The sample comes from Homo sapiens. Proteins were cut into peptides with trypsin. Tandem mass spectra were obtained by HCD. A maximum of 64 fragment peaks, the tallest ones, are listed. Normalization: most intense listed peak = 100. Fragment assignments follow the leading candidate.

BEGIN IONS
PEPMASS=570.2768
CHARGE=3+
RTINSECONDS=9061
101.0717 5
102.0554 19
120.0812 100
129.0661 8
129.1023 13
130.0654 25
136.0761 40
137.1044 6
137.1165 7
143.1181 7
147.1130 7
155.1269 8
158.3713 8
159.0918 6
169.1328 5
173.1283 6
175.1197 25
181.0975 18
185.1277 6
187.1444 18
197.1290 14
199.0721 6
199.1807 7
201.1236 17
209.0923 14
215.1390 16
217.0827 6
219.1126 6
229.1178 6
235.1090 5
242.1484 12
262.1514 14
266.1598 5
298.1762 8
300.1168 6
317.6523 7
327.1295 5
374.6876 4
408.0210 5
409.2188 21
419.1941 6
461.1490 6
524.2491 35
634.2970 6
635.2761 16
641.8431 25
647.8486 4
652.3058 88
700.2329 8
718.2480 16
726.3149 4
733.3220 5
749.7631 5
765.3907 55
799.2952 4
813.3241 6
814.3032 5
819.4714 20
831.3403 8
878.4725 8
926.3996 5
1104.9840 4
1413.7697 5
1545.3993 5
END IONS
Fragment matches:
ion	m/z
y(1)	175.1197
y(2)	262.1514
y(3)	409.2188
y(4)	524.2491
y(5)	652.3058
y(6)	765.3907
y(7)	878.4725
b(6)	718.2480
b(7)	831.3403
y(5)-H2O	634.2970
y(5)-NH3	635.2761
y(5)-H2O²⁺	317.6523
y(6)-NH3²⁺	374.6876
b(3)-H2O	327.1295
b(6)-H2O	700.2329
b(7)-H2O	813.3241
b(7)-NH3	814.3032
b(8)-H2O	926.3996
a(1)	101.0717
int Q(deam)S-H2O	199.0721
int DL-CO	201.1236
int Q(deam)S	217.0827
int DL	229.1178
int FS	235.1090
int LQ	242.1484
int SEED	461.1490
imm E	102.0554
imm F	120.0812
Interpretation: QQ(deam)SEEDLLLQDFSR
Match probability: 75%
Other contenders: Q(deam)QSEEDLLLQDFSR 25%
The peaks do not settle the modification site.
Source protein: Translocon-associated protein subunit gamma (SSR3, Q9UNL2) | Residues: 9-22